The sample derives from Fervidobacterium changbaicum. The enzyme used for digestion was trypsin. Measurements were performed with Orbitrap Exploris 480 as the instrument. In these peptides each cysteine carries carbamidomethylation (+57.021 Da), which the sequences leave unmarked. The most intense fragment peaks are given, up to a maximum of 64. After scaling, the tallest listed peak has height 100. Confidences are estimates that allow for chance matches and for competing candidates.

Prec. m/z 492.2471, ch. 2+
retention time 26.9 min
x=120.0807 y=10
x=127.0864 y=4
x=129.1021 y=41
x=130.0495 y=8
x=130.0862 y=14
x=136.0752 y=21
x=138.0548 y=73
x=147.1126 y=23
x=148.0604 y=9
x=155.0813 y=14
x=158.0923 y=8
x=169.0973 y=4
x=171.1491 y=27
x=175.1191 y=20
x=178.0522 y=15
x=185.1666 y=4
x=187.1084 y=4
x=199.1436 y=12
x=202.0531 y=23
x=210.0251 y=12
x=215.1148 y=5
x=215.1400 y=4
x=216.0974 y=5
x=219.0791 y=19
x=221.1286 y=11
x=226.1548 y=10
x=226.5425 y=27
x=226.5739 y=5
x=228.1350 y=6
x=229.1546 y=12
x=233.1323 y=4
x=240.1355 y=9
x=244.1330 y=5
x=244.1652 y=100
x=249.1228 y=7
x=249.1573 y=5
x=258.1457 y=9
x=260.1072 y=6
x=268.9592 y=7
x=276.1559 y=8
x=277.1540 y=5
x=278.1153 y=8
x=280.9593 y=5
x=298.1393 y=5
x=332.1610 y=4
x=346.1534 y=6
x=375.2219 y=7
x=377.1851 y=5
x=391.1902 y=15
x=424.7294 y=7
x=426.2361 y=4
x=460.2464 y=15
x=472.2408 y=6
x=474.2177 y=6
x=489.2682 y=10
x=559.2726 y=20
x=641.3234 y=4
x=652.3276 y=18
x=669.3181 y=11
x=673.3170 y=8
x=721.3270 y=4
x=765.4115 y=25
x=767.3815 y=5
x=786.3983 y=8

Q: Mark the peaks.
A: y1 = 147.1126, y2 = 276.1559, y3 = 375.2219, y4 = 489.2682, y5 = 652.3276, y6 = 765.4115, b2 = 219.0791, b3 = 332.1610, y1-H2O = 129.1021, y1-NH3 = 130.0862, y2-H2O = 258.1457, y4-NH3 = 472.2408, b2-CH4SO = 155.0813, prec-CH4SO++ = 460.2464, imm. Y = 136.0752

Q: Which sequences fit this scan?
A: AM(+15.99)IYNVEK 99%

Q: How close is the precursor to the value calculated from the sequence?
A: Calculation gives m/z 492.2470, hence an error of +0.3 ppm.

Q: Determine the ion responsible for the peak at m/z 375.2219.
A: The signal at m/z 375.2219 corresponds to y3, namely the last 3 residues (VEK), charge 1+.

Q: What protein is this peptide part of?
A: Thiamine ABC transporter substrate-binding protein (CBS1_09250, A0ABX5QUD6), residues 126 to 133.